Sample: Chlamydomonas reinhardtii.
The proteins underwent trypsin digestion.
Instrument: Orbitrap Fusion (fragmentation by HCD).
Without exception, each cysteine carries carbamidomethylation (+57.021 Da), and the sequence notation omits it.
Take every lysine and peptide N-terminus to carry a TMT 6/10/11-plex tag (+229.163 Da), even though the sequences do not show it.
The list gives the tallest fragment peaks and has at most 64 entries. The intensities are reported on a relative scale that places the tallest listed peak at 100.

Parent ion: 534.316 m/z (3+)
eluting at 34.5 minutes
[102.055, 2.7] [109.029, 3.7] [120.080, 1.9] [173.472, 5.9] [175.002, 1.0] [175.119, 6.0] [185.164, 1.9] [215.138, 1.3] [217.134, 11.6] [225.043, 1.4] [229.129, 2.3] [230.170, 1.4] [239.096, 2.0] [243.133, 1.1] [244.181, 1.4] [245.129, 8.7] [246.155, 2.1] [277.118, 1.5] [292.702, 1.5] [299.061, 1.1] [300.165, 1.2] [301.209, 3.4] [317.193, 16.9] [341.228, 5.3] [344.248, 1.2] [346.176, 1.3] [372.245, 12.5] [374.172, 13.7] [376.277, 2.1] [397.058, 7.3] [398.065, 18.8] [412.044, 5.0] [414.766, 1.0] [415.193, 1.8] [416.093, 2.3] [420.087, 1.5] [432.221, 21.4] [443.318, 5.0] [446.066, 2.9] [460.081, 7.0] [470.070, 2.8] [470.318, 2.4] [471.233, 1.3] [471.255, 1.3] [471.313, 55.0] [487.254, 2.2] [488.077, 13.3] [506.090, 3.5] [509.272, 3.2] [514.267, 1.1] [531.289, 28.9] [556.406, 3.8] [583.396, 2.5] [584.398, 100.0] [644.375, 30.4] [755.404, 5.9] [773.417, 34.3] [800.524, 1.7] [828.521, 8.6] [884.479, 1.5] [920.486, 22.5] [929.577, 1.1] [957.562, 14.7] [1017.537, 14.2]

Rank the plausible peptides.
AAVLPFELVDAAR - secure, 99%

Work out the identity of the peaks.
584.40: b(4)
471.31: b(3)
773.42: y(7)
644.38: y(6)
531.29: y(5)
920.49: y(8)
432.22: y(4)
317.19: y(3)
957.56: b(7)
1017.54: y(9)
374.17: int. PFE
372.25: b(2)
217.13: int. PF-CO
245.13: int. PF
828.52: b(6)
175.12: y(1)
755.40: y(7)-H2O
443.32: a(3)
556.41: a(4)
301.21: b(1)
509.27: y(9)++
102.06: E immonium
229.13: y(2)-NH3
487.25: int. LPFE
246.16: y(2)
120.08: F immonium
415.19: y(4)-NH3
800.52: a(6)
277.12: int. FE
230.17: tag ion
215.14: int. EL-CO
344.25: a(2)
300.17: y(3)-NH3
514.27: y(5)-NH3
243.13: int. EL

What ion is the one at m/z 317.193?
The ion y(3) gives the peak at m/z 317.193; it corresponds to the last 3 residues (AAR), charge 1+.

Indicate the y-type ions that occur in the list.
y1, y2, y3, y4, y5, y6, y7, y8 and y9.

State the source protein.
aspartate--tRNA ligase (CHLRE_06g279150v5, A8J1X8), residues 189 to 201.

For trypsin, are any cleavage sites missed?
None were missed.